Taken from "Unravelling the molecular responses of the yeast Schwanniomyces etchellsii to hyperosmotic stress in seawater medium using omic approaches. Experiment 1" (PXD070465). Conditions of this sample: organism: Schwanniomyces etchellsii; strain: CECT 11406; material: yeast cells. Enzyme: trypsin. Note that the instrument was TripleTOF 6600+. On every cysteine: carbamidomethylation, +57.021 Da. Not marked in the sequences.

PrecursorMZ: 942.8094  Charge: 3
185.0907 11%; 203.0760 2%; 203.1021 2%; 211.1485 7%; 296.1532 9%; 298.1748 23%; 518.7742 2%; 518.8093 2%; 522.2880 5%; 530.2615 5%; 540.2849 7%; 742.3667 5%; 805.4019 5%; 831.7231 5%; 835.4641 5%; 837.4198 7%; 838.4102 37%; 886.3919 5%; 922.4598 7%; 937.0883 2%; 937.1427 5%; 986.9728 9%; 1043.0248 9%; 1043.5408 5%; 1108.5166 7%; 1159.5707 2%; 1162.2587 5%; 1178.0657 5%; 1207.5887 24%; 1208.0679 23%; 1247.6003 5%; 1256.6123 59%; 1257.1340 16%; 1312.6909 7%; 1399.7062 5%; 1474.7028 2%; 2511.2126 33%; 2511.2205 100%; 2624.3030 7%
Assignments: 1399.71 (y13), 1043.02 (y19(2+)), 1207.59 (y22(2+) +PTM), 2511.22 (y23 +P), 2624.30 (y24 +L), 203.10 (b2 +TT), 1247.60 (y23-NH3(2+)), 185.09 (b2-H2O), 298.17 (b3-H2O), 540.28 (internal PPTML)
Best match: TTLPPTMLQDSLENGEGRPSPMLSVR
How sure: tentative, 60%
Measured neutral mass: 2825.406 Da